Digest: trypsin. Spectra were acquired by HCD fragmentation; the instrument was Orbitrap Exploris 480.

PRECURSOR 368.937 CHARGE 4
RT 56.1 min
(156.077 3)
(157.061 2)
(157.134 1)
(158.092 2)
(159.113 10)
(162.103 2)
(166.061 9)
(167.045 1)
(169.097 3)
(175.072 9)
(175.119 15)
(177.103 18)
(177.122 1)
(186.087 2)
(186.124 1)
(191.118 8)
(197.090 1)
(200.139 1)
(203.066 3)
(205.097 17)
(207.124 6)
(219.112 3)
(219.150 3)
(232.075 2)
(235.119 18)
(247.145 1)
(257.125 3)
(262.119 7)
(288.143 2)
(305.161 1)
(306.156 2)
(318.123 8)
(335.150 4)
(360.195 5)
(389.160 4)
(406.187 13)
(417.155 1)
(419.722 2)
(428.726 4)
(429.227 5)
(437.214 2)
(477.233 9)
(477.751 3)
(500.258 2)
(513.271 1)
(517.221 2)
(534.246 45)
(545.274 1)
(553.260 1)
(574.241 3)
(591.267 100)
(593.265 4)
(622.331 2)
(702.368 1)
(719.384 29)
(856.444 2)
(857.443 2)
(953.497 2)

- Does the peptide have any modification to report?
  Yes, it has carbamidomethylation on K9.

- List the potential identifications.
  1. DSVFAPHPK(cam)FDR	high, 90%

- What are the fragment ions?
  [(158.092, "y1-NH3"), (175.072, "a2"), (175.119, "y1"), (203.066, "b2"), (219.112, "y3²⁺"), (360.195, "y5²⁺"), (419.722, "y6-H2O²⁺"), (428.726, "y6²⁺"), (437.214, "y3"), (622.331, "y4"), (719.384, "y5"), (856.444, "y6"), (857.443, "y6 iso1"), (953.497, "y7")]

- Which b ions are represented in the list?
  b2.

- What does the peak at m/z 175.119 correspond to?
  Peak m/z 175.119 -> y1: the last residue (R), charge 1+.

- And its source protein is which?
  Vitellogenin (VG, Q27309), residues 844 to 855; number of other genes with the same peptide: 1.

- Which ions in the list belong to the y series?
  y1, y3, y4, y5, y6 and y7.